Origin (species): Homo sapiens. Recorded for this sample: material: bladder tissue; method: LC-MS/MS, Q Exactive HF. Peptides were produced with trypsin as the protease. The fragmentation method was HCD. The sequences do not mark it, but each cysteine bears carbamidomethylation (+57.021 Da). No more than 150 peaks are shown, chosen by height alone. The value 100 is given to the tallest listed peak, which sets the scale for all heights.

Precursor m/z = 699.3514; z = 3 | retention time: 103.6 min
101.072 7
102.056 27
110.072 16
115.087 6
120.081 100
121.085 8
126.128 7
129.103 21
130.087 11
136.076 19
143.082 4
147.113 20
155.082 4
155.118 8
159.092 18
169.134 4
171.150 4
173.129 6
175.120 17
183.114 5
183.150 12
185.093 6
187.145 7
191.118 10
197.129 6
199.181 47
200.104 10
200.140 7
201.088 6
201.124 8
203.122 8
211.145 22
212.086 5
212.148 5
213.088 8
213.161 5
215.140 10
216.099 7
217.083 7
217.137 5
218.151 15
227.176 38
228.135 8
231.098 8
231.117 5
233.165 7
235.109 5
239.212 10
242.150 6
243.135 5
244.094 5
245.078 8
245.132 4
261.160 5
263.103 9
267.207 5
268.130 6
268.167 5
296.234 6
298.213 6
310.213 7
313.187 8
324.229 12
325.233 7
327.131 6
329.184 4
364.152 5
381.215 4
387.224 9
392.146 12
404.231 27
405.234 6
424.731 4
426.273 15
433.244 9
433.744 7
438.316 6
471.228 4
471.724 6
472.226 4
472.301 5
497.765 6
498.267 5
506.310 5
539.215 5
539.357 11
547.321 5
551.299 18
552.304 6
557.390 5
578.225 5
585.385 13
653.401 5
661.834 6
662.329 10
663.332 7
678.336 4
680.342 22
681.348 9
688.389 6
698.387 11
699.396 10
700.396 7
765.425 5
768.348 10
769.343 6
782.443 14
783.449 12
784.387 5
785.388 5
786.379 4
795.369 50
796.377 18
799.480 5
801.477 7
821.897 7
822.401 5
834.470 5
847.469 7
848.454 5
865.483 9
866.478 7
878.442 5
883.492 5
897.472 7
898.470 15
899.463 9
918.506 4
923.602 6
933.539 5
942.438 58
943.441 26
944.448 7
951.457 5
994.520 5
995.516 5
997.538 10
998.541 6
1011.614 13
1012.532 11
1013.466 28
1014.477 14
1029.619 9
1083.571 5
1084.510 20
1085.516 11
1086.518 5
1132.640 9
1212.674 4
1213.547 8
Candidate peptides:
1. LLAQLNETEAAFDEFWAK	0.99
Formula: C97H142N22O30
Theoretical neutral mass: 2095.0262 Da
Share of listed intensity explained: 60%
Protein's organism: Homo sapiens
Measured neutral mass: 2095.032 Da
Residues the ladder does not order: none
Fragment annotation: 101.072: imm. Q | 102.056: imm. E | 115.087: internal-AA-28 | 120.081: imm. F | 121.085: imm. F isotope | 129.103: y1-18 | 130.087: y1-17 | 143.082: internal-AA | 147.113: y1 | 159.092: imm. W | 199.181: a2 | 200.104: internal-AQ | 200.140: y2-18 | 201.088: internal-EA | 201.124: y2-17 | 213.088: internal-ET-18 | 216.099: internal-NE-28 | 217.083: internal-DE-28 | 218.151: y2 | 227.176: b2 | 228.135: internal-LN | 231.098: internal-ET | 235.109: internal-FD-28 | 242.150: internal-QL | 244.094: internal-NE | 245.078: internal-DE | 263.103: internal-FD | 298.213: b3 | 313.187: internal-LAQ | 392.146: internal-FDE | 404.231: y3 | 405.234: y3 isotope | 426.273: b4 | 471.724: y7^2+ | 472.226: y7^2+ isotope | 539.215: internal-FDEF | 539.357: b5 | 551.299: y4 | 552.304: y4 isotope | 578.225: internal-DEFW | 653.401: b6 | 662.329: y5-18 | 663.332: y5-18 isotope | 680.342: y5 | 681.348: y5 isotope | 782.443: b7 | 783.449: b7 isotope | 795.369: y6 | 796.377: y6 isotope | 865.483: b8-18 | 883.492: b8 | 942.438: y7 | 943.441: y7 isotope | 944.448: y7 2nd isotope | 994.520: b9-18 | 995.516: b9-18 isotope | 1012.532: b9 | 1013.466: y8 | 1014.477: y8 isotope | 1083.571: b10 | 1084.510: y9 | 1085.516: y9 isotope | 1086.518: y9 2nd isotope | 1213.547: y10